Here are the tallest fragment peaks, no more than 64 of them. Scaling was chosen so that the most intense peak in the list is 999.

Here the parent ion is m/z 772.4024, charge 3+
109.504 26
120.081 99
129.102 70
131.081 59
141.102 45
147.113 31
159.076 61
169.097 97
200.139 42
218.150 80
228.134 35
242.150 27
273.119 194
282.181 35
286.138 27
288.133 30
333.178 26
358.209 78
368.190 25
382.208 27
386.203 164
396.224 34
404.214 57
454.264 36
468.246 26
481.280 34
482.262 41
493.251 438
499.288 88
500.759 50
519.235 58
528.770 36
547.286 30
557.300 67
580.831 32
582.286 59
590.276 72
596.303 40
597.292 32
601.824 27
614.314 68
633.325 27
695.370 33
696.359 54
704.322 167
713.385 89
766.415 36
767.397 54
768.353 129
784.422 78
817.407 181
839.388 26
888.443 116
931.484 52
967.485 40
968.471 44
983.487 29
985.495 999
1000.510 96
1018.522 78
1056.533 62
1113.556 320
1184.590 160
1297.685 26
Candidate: SANLLDVAFSLAGAPALNADADAK
Estimated confidence: high, 99%
Could also be: nothing close
Modifications: none
Monoisotopic mass: 2314.1805 Da
Cleavages seen: 21 of 23
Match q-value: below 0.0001
Organism: Akkermansia muciniphila
Observed mass: 2314.185 Da
Order not shown by the fragments: S1-A2, A19-D20
Annotated peaks:
mz,ion
147.113,y1 +K
218.150,y2 +A
333.178,y3 +D
404.214,y4 +A
590.276,y6 +AD
704.322,y7 +N
817.407,y8 +L
888.443,y9 +A
985.495,y10 +P
493.251,y10^2
1056.533,y11 +A
528.770,y11^2
1113.556,y12 +G
1184.590,y13 +A
1297.685,y14 +L
159.076,b2 +SA
273.119,b3 +N
386.203,b4 +L
499.288,b5 +L
614.314,b6 +D
713.385,b7 +V
784.422,b8 +A
931.484,b9 +F
1018.522,b10 +S
129.102,y1-H2O
200.139,y2-H2O
967.485,y10-H2O
968.471,y10-NH3
368.190,b4-H2O
481.280,b5-H2O
482.262,b5-NH3
596.303,b6-H2O
597.292,b6-NH3
695.370,b7-H2O
696.359,b7-NH3
766.415,b8-H2O
767.397,b8-NH3
1000.510,b10-H2O
131.081,a2
358.209,a4
141.102,int. AP-CO
169.097,int. AP
228.134,int. NL
242.150,int. LAG
282.181,int. PAL
286.138,int. DVA
396.224,int. PALN
582.286,int. PALNAD
120.081,immonium F

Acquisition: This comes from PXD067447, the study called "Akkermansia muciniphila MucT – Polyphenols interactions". This one is from Akkermansia muciniphila ATCC BAA-835. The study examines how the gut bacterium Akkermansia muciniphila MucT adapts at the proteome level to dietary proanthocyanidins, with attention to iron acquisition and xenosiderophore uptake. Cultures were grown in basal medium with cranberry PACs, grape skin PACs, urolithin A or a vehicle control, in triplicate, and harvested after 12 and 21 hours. Cleavage enzyme: trypsin. Recorded with HCD fragmentation (instrument: Orbitrap Exploris 480).